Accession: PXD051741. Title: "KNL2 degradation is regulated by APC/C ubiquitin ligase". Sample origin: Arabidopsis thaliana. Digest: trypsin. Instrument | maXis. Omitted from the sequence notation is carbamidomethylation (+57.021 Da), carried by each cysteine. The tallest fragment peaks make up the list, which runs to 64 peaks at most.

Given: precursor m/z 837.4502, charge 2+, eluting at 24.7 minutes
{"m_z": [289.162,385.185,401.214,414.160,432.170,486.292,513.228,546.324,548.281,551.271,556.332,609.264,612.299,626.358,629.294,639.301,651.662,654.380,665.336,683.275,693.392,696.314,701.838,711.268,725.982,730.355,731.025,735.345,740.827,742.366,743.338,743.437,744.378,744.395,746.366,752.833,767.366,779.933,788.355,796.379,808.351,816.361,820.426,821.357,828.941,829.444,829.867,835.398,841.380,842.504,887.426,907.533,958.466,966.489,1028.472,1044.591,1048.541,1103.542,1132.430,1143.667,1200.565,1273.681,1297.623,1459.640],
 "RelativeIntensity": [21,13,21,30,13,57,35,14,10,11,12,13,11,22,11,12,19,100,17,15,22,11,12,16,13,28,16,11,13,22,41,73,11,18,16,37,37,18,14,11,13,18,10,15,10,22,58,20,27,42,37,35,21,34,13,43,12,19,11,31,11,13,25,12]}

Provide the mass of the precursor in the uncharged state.
From (m/z − 1.00728) × 2 we get 1672.886 Da.

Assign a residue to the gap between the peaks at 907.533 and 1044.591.
For a gap of 137.058, the match is histidine (H), with residue mass 137.059.

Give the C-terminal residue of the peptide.
R = arginine.

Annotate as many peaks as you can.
{"y9": 1044.591, "b7": 767.366, "y8": 907.533, "b5-H2O": 513.228, "y10": 1143.667, "b4-H2O": 414.160, "y5": 626.358, "y3": 401.214, "y14++": 779.933, "b12": 1273.681, "b4": 432.170, "b10": 1048.541, "b6-H2O": 612.299, "parent-NH3++": 828.941}

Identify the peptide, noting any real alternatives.
1. DTQSVVHAPLPKPER - secure, 98%

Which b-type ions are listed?
b4, b7, b10 and b12.

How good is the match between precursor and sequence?
m/z calculated: 837.4521. Resulting error: -2.3 ppm.